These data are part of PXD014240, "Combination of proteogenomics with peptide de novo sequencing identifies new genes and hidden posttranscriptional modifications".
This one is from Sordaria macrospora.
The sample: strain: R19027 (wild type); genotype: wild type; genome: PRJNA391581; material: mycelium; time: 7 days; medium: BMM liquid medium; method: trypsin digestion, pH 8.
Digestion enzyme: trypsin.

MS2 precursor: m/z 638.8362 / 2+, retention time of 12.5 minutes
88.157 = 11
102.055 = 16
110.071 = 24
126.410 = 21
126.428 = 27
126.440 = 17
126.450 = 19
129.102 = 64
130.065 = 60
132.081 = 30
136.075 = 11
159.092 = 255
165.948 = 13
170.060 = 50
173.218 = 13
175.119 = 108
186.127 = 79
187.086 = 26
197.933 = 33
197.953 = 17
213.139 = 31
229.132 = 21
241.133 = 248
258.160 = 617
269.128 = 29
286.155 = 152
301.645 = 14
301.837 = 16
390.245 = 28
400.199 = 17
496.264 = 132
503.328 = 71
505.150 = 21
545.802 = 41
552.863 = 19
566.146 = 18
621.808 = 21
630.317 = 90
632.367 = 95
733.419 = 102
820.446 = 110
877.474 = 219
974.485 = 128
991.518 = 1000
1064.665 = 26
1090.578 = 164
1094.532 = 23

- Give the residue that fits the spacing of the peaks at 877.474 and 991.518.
  The interval measures 114.044 and matches asparagine (N), residue mass 114.043.

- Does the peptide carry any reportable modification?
  None to report.

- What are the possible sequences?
  WVNGSTEISKR
Match confidence: almost certain
Competing matches: none in contention

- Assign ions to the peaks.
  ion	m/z
immonium E	102.055
immonium W	159.092
y1	175.119
a2	258.160
b2	286.155
y3	390.245
b3	400.199
y9++	496.264
y4	503.328
y10++	545.802
precursor-NH3++	630.317
y5	632.367
y6	733.419
y7	820.446
y8	877.474
y9-NH3	974.485
y9	991.518
y10	1090.578

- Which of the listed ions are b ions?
  b2 and b3.